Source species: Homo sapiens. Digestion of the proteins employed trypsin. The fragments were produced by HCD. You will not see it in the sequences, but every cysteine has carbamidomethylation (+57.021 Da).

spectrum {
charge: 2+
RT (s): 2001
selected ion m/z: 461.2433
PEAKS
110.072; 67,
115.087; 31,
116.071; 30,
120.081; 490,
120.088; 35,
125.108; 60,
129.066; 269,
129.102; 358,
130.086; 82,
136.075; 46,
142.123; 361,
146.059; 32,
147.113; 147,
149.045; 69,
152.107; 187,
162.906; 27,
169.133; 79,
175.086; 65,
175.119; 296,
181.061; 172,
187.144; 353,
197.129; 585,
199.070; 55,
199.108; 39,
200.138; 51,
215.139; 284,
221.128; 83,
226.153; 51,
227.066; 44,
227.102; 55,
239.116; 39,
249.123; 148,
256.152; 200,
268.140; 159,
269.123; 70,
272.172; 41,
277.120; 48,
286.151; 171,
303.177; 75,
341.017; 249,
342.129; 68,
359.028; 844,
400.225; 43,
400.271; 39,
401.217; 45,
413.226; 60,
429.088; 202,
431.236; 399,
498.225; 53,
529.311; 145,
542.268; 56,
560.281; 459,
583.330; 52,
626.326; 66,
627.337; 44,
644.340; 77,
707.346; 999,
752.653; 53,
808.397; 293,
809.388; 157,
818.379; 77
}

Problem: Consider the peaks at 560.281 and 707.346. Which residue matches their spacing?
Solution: Delta = 147.065; match: phenylalanine (F) (residue mass 147.068).

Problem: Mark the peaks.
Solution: y1 +R at 175.12, y2 +Q at 303.18, y3 +Q at 431.24, y4 +E at 560.28, y5 +F at 707.35, y6 +T at 808.40, b2 +LT at 215.14, y2-NH3 at 286.15, y3-H2O at 413.23, y4-H2O at 542.27, b2-H2O at 197.13, a2 at 187.14, int(TF-CO) at 221.13, int(TF) at 249.12, int(FE) at 277.12, immonium F at 120.08

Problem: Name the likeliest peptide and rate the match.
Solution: LTFEQQR, 99%

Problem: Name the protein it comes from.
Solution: Cell cycle progression protein 1 (CCPG1, Q9ULG6), residues 438 to 444.

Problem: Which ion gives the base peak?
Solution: What appears at m/z 707.346 is y5, namely the last 5 residues (FEQQR), charge 1+.

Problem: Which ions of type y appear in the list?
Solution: y1, y2, y3, y4, y5 and y6.

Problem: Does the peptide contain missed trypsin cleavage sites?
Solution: Zero missed sites.